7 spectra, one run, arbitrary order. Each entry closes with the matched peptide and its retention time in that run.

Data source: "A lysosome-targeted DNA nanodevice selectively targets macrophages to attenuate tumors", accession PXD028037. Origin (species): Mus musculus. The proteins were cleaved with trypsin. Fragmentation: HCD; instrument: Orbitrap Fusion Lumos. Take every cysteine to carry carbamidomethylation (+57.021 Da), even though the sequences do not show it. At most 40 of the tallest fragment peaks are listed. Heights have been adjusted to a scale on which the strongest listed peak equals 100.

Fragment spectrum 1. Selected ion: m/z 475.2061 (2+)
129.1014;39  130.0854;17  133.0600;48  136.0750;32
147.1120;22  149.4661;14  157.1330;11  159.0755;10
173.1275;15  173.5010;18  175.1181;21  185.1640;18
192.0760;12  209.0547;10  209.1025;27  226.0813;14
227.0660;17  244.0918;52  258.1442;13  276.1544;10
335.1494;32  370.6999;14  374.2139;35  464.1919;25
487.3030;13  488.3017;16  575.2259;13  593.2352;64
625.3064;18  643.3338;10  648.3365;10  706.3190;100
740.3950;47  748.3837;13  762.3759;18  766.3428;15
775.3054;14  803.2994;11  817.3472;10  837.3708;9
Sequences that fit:
1. DQLEECR | 99%
Fragment assignments:
129.1014;39 [?]  130.0854;17 [?]  133.0600;48 [?]  136.0750;32 [?]
147.1120;22 [?]  149.4661;14 [?]  157.1330;11 [?]  159.0755;10 [?]
173.1275;15 [?]  173.5010;18 [?]  175.1181;21 [y_1]  185.1640;18 [?]
192.0760;12 [?]  209.0547;10 [?]  209.1025;27 [?]  226.0813;14 [b_2-H2O]
227.0660;17 [b_2-NH3]  244.0918;52 [b_2]  258.1442;13 [?]  276.1544;10 [?]
335.1494;32 [y_2]  370.6999;14 [?]  374.2139;35 [?]  464.1919;25 [y_3]
487.3030;13 [?]  488.3017;16 [?]  575.2259;13 [y_4-H2O]  593.2352;64 [y_4]
625.3064;18 [?]  643.3338;10 [?]  648.3365;10 [?]  706.3190;100 [y_5]
740.3950;47 [?]  748.3837;13 [?]  762.3759;18 [?]  766.3428;15 [?]
775.3054;14 [?]  803.2994;11 [?]  817.3472;10 [y_6-NH3]  837.3708;9 [?]
RT (min): 23.0

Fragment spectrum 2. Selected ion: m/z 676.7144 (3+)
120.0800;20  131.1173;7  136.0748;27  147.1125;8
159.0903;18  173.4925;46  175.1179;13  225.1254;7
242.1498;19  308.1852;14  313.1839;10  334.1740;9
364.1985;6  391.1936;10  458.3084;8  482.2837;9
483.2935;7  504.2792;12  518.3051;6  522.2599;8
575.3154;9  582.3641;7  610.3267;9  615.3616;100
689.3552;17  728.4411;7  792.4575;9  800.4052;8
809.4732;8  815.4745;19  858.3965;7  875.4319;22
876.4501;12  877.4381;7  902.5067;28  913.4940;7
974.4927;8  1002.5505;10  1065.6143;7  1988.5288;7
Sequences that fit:
1. LQAAVVLNPGYSSIPPVFR | 99%
Fragment assignments:
120.0800;20 [Imm-F]  131.1173;7 [?]  136.0748;27 [Imm-Y]  147.1125;8 [?]
159.0903;18 [?]  173.4925;46 [?]  175.1179;13 [y_1]  225.1254;7 [b_2-NH3]
242.1498;19 [b_2]  308.1852;14 [y_5 2+]  313.1839;10 [b_3]  334.1740;9 [?]
364.1985;6 [?]  391.1936;10 [?]  458.3084;8 [?]  482.2837;9 [?]
483.2935;7 [b_5]  504.2792;12 [?]  518.3051;6 [y_4]  522.2599;8 [?]
575.3154;9 [?]  582.3641;7 [b_6]  610.3267;9 [y_11 2+]  615.3616;100 [y_5]
689.3552;17 [?]  728.4411;7 [y_6]  792.4575;9 [b_8-NH3]  800.4052;8 [?]
809.4732;8 [b_8]  815.4745;19 [y_7]  858.3965;7 [?]  875.4319;22 [?]
876.4501;12 [?]  877.4381;7 [?]  902.5067;28 [y_8]  913.4940;7 [?]
974.4927;8 [?]  1002.5505;10 [?]  1065.6143;7 [?]  1988.5288;7 [?]
Another precursor seems to contribute: AEQMFGEMEVWNAISER (3+, m/z 676.31): y_3 = 391.19 | y_4 = 504.28 | y_5 = 575.32 | y_6 = 689.36 | y_7 = 875.43
RT (min): 161.9

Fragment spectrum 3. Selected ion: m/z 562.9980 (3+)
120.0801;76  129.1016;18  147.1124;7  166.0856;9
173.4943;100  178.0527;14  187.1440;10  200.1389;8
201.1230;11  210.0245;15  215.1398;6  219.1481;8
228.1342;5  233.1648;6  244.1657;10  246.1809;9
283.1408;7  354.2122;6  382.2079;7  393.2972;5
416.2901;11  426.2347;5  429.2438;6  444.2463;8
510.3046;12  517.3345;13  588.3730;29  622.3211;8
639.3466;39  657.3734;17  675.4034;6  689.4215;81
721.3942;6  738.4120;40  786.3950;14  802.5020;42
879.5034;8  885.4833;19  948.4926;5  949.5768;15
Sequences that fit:
1. DIKPANVFITATGIVK | 99%
Fragment assignments:
120.0801;76 [Imm-F]  129.1016;18 [y_1-H2O]  147.1124;7 [y_1]  166.0856;9 [?]
173.4943;100 [?]  178.0527;14 [?]  187.1440;10 [int IT-CO]  200.1389;8 [?]
201.1230;11 [a_2]  210.0245;15 [?]  215.1398;6 [int IT]  219.1481;8 [?]
228.1342;5 [?]  233.1648;6 [?]  244.1657;10 [?]  246.1809;9 [y_2]
283.1408;7 [int PAN]  354.2122;6 [?]  382.2079;7 [int PANV]  393.2972;5 [?]
416.2901;11 [y_4]  426.2347;5 [?]  429.2438;6 [?]  444.2463;8 [?]
510.3046;12 [?]  517.3345;13 [y_5]  588.3730;29 [y_6]  622.3211;8 [b_6-NH3]
639.3466;39 [b_6]  657.3734;17 [y_13-NH3 2+]  675.4034;6 [?]  689.4215;81 [y_7]
721.3942;6 [b_14 2+]  738.4120;40 [b_7]  786.3950;14 [?]  802.5020;42 [y_8]
879.5034;8 [?]  885.4833;19 [b_8]  948.4926;5 [?]  949.5768;15 [y_9]
RT (min): 141.5

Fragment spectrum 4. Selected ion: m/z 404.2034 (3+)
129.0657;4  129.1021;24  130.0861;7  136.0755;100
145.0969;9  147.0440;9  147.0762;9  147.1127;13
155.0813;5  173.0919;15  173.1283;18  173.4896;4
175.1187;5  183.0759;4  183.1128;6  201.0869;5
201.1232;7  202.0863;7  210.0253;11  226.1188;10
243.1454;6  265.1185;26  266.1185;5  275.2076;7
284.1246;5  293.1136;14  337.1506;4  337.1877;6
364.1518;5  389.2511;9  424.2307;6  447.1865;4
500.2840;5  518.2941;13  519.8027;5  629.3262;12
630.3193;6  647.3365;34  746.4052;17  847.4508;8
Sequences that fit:
1. YEATVEENKK | 99%
Fragment assignments:
129.0657;4 [?]  129.1021;24 [y_1-H2O]  130.0861;7 [y_1-NH3]  136.0755;100 [Imm-Y]
145.0969;9 [int AT-CO]  147.0440;9 [?]  147.0762;9 [?]  147.1127;13 [y_1]
155.0813;5 [int AT-H2O]  173.0919;15 [int AT]  173.1283;18 [int TV-CO]  173.4896;4 [?]
175.1187;5 [?]  183.0759;4 [int EA-H2O]  183.1128;6 [int TV-H2O]  201.0869;5 [int EA]
201.1232;7 [int TV]  202.0863;7 [?]  210.0253;11 [?]  226.1188;10 [?]
243.1454;6 [int NK]  265.1185;26 [a_2]  266.1185;5 [?]  275.2076;7 [y_2]
284.1246;5 [?]  293.1136;14 [b_2]  337.1506;4 [?]  337.1877;6 [?]
364.1518;5 [b_3]  389.2511;9 [y_3]  424.2307;6 [y_7 2+]  447.1865;4 [b_4-H2O]
500.2840;5 [y_4-H2O]  518.2941;13 [y_4]  519.8027;5 [?]  629.3262;12 [y_5-H2O]
630.3193;6 [?]  647.3365;34 [y_5]  746.4052;17 [y_6]  847.4508;8 [y_7]
RT (min): 19.5

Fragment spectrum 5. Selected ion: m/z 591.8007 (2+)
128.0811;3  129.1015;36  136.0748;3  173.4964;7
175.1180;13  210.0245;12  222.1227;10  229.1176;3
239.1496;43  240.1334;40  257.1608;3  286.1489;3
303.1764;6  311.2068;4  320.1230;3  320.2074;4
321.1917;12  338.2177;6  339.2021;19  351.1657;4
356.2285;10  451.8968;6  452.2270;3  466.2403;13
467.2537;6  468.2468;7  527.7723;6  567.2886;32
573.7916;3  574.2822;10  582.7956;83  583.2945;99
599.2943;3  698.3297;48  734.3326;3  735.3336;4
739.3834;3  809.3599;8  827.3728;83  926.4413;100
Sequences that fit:
1. QKVEMTYQR | 99%
Fragment assignments:
128.0811;3 [?]  129.1015;36 [?]  136.0748;3 [Imm-Y]  173.4964;7 [?]
175.1180;13 [y_1]  210.0245;12 [?]  222.1227;10 [?]  229.1176;3 [int VE]
239.1496;43 [b_2-H2O]  240.1334;40 [b_2-NH3]  257.1608;3 [b_2]  286.1489;3 [y_2-NH3]
303.1764;6 [y_2]  311.2068;4 [?]  320.1230;3 [?]  320.2074;4 [?]
321.1917;12 [?]  338.2177;6 [b_3-H2O]  339.2021;19 [b_3-NH3]  351.1657;4 [?]
356.2285;10 [b_3]  451.8968;6 [?]  452.2270;3 [?]  466.2403;13 [y_3]
467.2537;6 [?]  468.2468;7 [b_4-NH3]  527.7723;6 [y_8 2+]  567.2886;32 [y_4]
573.7916;3 [?]  574.2822;10 [?]  582.7956;83 [precursor-H2O 2+]  583.2945;99 [precursor-H2O 2+ isotope]
599.2943;3 [?]  698.3297;48 [y_5]  734.3326;3 [?]  735.3336;4 [?]
739.3834;3 [?]  809.3599;8 [y_6-H2O]  827.3728;83 [y_6]  926.4413;100 [y_7]
RT (min): 29.7

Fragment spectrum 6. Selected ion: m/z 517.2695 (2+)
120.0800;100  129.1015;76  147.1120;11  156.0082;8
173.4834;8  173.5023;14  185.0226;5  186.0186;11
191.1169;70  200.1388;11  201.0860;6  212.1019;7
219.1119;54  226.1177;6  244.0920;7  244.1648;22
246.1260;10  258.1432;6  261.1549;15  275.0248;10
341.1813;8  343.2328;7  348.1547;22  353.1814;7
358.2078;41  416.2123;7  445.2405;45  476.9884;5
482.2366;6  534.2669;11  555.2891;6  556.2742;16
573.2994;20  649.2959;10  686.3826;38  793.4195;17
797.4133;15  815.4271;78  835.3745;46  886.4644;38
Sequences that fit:
1. FAELQSPNK | 99%
Fragment assignments:
120.0800;100 [Imm-F]  129.1015;76 [y_1-H2O]  147.1120;11 [y_1]  156.0082;8 [?]
173.4834;8 [?]  173.5023;14 [?]  185.0226;5 [?]  186.0186;11 [?]
191.1169;70 [a_2]  200.1388;11 [?]  201.0860;6 [int AE]  212.1019;7 [int PN]
219.1119;54 [b_2]  226.1177;6 [?]  244.0920;7 [?]  244.1648;22 [?]
246.1260;10 [?]  258.1432;6 [?]  261.1549;15 [y_2]  275.0248;10 [?]
341.1813;8 [y_3-NH3]  343.2328;7 [?]  348.1547;22 [b_3]  353.1814;7 [?]
358.2078;41 [y_3]  416.2123;7 [?]  445.2405;45 [y_4]  476.9884;5 [?]
482.2366;6 [?]  534.2669;11 [?]  555.2891;6 [y_5-H2O]  556.2742;16 [y_5-NH3]
573.2994;20 [y_5]  649.2959;10 [?]  686.3826;38 [y_6]  793.4195;17 [?]
797.4133;15 [y_7-H2O]  815.4271;78 [y_7]  835.3745;46 [?]  886.4644;38 [y_8]
RT (min): 49.9

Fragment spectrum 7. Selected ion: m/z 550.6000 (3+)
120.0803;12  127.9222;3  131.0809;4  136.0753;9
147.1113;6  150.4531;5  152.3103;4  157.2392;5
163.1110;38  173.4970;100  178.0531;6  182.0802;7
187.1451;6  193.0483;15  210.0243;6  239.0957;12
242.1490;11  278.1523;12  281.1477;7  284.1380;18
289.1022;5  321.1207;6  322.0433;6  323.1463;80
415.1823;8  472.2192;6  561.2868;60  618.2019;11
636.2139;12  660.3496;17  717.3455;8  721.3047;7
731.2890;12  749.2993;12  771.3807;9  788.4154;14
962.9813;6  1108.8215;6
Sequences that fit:
1. GTCEMGILQVPWMK | 99%
Fragment assignments:
120.0803;12 [?]  127.9222;3 [?]  131.0809;4 [a_2]  136.0753;9 [?]
147.1113;6 [y_1]  150.4531;5 [?]  152.3103;4 [?]  157.2392;5 [?]
163.1110;38 [?]  173.4970;100 [?]  178.0531;6 [?]  182.0802;7 [?]
187.1451;6 [?]  193.0483;15 [?]  210.0243;6 [?]  239.0957;12 [?]
242.1490;11 [?]  278.1523;12 [y_2]  281.1477;7 [y_4 2+]  284.1380;18 [?]
289.1022;5 [?]  321.1207;6 [?]  322.0433;6 [?]  323.1463;80 [?]
415.1823;8 [int PWM]  472.2192;6 [?]  561.2868;60 [y_4]  618.2019;11 [b_6-H2O]
636.2139;12 [b_6]  660.3496;17 [y_5]  717.3455;8 [?]  721.3047;7 [a_7]
731.2890;12 [b_7-H2O]  749.2993;12 [b_7]  771.3807;9 [y_6-NH3]  788.4154;14 [y_6]
962.9813;6 [?]  1108.8215;6 [?]
RT (min): 162.6